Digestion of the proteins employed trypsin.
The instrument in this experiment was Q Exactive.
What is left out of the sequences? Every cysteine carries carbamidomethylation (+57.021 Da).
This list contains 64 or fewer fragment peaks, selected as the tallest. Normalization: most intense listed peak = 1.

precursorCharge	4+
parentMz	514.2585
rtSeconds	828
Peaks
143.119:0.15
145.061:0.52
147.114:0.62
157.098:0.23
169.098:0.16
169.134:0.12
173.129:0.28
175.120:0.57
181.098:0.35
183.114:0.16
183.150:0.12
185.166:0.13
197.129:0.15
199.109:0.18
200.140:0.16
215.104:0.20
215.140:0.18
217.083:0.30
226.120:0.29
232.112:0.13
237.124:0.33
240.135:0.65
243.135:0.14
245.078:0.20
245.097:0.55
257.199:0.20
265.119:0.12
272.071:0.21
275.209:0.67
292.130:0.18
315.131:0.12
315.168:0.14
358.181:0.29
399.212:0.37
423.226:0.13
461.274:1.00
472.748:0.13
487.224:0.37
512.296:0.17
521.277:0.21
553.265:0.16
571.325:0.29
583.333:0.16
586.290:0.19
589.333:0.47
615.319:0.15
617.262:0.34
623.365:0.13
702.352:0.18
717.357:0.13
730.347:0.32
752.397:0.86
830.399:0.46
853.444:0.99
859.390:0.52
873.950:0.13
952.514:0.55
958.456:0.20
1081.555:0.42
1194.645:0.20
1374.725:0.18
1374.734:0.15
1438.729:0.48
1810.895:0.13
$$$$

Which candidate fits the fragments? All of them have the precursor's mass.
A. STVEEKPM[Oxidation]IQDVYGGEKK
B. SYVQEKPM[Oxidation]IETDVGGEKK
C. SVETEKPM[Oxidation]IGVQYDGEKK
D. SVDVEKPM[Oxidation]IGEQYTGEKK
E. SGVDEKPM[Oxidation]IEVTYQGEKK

SGVDEKPM[Oxidation]IEVTYQGEKK, candidate E.

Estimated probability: 0.99
Assigned peaks:
y4+: 461.274
y7+: 853.444
y6+: 752.397
y2+: 275.209
y1+: 147.114
y8+: 952.514
b2+: 145.061
y12+: 1438.729
y5+: 589.333
y9+: 1081.555
internal PM[Oxidation]IE: 487.224
y5-H2O+: 571.325
b3-H2O+: 226.120
internal PM[Oxidation]I: 358.181
y2-H2O+: 257.199
y10+: 1194.645
internal PM[Oxidation]IEV: 586.290
y12-CH4SO+: 1374.734
internal GEK: 315.168
y15+: 1810.895
internal QGE: 315.131